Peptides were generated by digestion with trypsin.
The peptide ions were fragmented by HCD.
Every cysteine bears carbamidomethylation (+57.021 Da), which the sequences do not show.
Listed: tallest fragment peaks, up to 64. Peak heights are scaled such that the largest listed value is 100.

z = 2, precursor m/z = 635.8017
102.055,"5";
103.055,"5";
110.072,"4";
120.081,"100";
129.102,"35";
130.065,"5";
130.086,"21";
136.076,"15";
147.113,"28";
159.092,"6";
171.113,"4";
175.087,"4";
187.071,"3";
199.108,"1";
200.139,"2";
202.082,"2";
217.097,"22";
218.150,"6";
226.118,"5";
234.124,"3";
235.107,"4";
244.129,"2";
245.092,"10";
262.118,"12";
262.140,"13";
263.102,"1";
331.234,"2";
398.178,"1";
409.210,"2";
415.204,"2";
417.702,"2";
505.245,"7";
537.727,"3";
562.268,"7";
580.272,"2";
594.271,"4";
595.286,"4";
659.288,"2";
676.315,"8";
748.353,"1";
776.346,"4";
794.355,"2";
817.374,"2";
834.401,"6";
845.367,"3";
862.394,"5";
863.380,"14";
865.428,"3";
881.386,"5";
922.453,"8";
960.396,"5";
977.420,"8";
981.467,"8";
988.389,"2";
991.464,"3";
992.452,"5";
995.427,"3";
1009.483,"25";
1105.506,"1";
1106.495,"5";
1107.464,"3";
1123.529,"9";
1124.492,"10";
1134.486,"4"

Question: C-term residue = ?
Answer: Lysine, K.

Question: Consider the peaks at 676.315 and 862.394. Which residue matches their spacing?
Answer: The spacing comes out at 186.079. That corresponds to tryptophan (W), residue mass 186.079.

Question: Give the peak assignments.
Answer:
147.113,y1 +K
262.140,y2 +D
409.210,y3 +F
595.286,y4 +W
865.428,y6 +NR
922.453,y7 +G
1123.529,y9 +NS
562.268,y9++
262.118,b2 +FN
676.315,b6
862.394,b7 +W
1124.492,b9 +FD
129.102,y1-H2O
130.086,y1-NH3
244.129,y2-H2O
245.092,b2-NH3
659.288,b6-NH3
845.367,b7-NH3
1107.464,b9-NH3
234.124,a2
834.401,a7
202.082,int(NS)
235.107,int(FD-CO)
263.102,int(FD)
415.204,int(SGNR)
120.081,F immonium
159.092,W immonium

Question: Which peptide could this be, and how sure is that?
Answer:
  FNSGNRWFDK [99%]